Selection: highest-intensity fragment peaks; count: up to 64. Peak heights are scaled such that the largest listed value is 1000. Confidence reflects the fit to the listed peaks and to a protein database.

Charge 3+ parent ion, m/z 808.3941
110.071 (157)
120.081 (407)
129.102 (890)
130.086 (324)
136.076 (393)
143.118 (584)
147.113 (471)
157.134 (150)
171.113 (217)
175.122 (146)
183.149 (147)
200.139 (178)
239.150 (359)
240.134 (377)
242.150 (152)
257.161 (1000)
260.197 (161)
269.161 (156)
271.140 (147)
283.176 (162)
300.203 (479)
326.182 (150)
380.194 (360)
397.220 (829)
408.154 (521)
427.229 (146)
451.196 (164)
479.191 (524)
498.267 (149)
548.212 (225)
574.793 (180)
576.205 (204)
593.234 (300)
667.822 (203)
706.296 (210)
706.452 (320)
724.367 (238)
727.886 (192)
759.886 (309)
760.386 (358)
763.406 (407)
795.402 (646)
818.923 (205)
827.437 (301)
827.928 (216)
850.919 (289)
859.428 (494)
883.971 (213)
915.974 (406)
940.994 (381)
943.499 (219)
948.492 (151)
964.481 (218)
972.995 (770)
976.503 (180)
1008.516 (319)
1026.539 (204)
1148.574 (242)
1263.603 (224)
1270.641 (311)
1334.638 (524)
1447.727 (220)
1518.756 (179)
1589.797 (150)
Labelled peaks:
y1 +K 147.113
y2 +L 260.197
y8 948.492
y10 +AE 1148.574
y10^2+ 574.793
y11 +D 1263.603
y12 +A 1334.638
y12^2+ 667.822
y13 +I 1447.727
y13^2+ 724.367
y14 +A 1518.756
y14^2+ 759.886
y15 +A 1589.797
y15^2+ 795.402
y16^2+ +Q 859.428
y17^2+ +L 915.974
y18^2+ +N 972.995
y19^2+ +A 1008.516
b2 +KQ 257.161
b3 +C(+47.98) 408.154
b4 +A 479.191
b5 +N 593.234
y1-H2O 129.102
y1-NH3 130.086
y12-CH4SO 1270.641
y14-CH4SO^2+ 727.886
y15-CH4SO^2+ 763.406
y16-CH4SO^2+ 827.437
y16-NH3^2+ 850.919
y17-CH4SO^2+ 883.971
y18-CH4SO^2+ 940.994
y18-NH3^2+ 964.481
b2-H2O 239.150
b2-NH3 240.134
b2-H2O^2+ 120.081
b5-NH3 576.205
a4 451.196
internal LQ 242.150
internal QAA 271.140
internal ANLQ 427.229
y14^2+ 13C 760.386
Peptide candidates: {"KQC(+47.98)ANLQAAIADAEQRGEM(+15.99)ALK": 0.60, "anything else": 0.40}
Observed mass: 2422.160 Da

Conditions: Source species: Homo sapiens. Experimental condition: material: integrin adhesion complexes from keratinocytes; time: 72 h culture; extract: DTBP-crosslinked integrin adhesion complex isolation, in-gel trypsin digestion. Protein cleavage by trypsin. These spectra were measured on Q Exactive HF.